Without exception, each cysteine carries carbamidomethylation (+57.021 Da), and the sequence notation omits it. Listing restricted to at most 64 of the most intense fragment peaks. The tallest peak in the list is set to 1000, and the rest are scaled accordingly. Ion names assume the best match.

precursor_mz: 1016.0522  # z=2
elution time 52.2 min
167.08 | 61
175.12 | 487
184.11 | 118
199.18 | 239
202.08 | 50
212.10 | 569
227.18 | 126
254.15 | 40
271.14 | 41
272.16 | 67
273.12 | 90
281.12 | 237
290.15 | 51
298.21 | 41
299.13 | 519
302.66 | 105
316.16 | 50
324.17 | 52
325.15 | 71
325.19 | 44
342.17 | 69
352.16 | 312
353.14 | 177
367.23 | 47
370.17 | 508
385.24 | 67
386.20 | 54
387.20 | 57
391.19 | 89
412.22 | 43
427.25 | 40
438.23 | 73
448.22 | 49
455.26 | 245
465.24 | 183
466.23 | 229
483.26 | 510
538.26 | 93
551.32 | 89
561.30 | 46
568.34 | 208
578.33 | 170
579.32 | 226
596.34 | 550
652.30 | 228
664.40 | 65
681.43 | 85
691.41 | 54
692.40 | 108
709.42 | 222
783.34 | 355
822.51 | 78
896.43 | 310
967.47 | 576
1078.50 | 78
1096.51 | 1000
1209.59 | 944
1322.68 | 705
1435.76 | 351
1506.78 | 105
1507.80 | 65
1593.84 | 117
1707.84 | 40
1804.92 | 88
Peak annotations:
y(1) 175.12
int. PN-CO 184.11
a(2) 199.18
int. NS 202.08
int. PN 212.10
b(2) 227.18
int. SAL-H2O 254.15
int. SAL 272.16
y(2)-NH3 273.12
int. PNS-H2O 281.12
y(2) 290.15
int. ALL 298.21
int. PNS 299.13
int. LPN 325.19
int. PNSA 370.17
int. SALL 385.24
y(3) 391.19
int. LPNS 412.22
int. LIEA 427.25
int. PNSAL 483.26
y(4) 538.26
a(6) 568.34
b(6)-H2O 578.33
b(6)-NH3 579.32
b(6) 596.34
y(5) 652.30
a(7) 681.43
b(7)-H2O 691.41
b(7)-NH3 692.40
b(7) 709.42
y(6) 783.34
b(8) 822.51
y(7) 896.43
y(8) 967.47
y(9)-H2O 1078.50
y(9) 1096.51
y(10) 1209.59
y(11) 1322.68
y(12) 1435.76
y(14) 1593.84
y(16) 1804.92
Sequence: ILPNSALLIEALMNFTDR
Confidence in the match: secure
Mods: none; Elemental formula: C91H151N23O27S; Precursor mass error: +1.4 ppm; Share of listed intensity explained: 82%; Bond coverage: 14 of 17; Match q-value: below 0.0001; Observed mass: 2030.090 Da

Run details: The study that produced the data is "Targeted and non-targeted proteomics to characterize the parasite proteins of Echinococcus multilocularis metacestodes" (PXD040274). Organism: Echinococcus multilocularis. Conditions of this sample: material: metacestode vesicle tissue; method: nanoLC C18, Q Exactive, data-dependent label-free. Protease for the digest: trypsin. MS/MS fragmentation: HCD.